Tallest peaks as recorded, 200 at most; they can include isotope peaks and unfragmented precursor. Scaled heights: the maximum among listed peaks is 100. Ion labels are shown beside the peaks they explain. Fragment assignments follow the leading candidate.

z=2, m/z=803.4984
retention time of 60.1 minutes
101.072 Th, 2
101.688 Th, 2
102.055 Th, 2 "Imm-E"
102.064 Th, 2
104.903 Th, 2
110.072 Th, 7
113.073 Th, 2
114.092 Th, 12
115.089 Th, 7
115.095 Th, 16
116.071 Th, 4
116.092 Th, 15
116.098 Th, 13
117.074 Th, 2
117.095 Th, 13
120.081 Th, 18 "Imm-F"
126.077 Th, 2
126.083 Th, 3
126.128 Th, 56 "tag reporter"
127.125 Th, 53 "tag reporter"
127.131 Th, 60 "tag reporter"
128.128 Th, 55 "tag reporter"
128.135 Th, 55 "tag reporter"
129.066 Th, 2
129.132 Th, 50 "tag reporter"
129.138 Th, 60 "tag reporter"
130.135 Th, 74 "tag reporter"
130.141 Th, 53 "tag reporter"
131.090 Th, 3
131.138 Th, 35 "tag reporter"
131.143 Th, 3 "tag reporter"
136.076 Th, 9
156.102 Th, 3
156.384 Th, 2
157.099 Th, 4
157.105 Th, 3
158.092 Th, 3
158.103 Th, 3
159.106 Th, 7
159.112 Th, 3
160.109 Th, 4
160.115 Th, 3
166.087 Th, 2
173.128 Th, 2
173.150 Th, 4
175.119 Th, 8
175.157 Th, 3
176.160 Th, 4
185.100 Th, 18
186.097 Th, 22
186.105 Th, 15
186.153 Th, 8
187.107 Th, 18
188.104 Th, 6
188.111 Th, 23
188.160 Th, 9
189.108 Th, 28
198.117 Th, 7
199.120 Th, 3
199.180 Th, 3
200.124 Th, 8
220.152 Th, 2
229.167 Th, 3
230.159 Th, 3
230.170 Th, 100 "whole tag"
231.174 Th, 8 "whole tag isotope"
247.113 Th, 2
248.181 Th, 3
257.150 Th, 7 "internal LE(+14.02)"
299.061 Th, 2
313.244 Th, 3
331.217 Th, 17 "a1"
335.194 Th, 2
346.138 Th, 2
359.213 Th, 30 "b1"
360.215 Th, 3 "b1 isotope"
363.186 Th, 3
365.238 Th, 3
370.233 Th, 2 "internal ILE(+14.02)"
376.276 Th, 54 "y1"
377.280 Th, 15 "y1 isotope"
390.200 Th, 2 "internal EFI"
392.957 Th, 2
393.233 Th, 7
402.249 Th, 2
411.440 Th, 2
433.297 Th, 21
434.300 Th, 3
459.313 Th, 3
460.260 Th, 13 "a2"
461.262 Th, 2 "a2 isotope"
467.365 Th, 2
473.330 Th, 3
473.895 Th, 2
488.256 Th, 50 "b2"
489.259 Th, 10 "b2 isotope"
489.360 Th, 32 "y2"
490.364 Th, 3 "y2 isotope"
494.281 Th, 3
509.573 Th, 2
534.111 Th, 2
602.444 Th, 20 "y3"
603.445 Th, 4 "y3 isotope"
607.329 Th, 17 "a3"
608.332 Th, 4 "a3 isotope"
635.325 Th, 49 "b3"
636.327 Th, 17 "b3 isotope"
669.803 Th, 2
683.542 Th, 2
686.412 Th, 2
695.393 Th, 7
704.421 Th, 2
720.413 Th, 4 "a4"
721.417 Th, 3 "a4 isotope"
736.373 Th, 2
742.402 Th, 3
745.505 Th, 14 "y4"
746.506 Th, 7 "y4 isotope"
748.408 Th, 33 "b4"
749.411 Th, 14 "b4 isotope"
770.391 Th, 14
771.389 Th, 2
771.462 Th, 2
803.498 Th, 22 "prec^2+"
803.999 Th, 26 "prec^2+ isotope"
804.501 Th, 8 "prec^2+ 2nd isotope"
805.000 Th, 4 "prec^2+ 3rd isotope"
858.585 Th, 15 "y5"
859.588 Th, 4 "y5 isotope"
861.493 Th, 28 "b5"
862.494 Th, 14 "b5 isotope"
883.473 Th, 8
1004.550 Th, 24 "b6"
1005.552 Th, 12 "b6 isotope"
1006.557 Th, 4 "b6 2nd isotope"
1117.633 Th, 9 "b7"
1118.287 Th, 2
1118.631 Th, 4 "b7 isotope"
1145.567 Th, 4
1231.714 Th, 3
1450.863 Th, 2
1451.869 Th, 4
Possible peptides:
  (+229.16)-EEFILE(+14.02)ILK(+229.16) (0.90)
Mods: a TMT 6/10/11-plex tag on the N-terminus, methylation on E6 and a TMT 6/10/11-plex tag on K9; Formula: C71[13C]8H130N12[15N]2O20; Precursor error: +1.7 ppm; Share of listed intensity explained: 73%; Backbone bonds with an ion: 8 of 8; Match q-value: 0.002; Protein match: Titin (Ttn, A2ASS6); Taxon: Mus musculus; Observed mass: 1604.982 Da; Stretches of unproven order: none

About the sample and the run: Origin (species): Mus musculus. Protein cleavage by trypsin. Acquisition details: instrument Q Exactive, fragmentation HCD.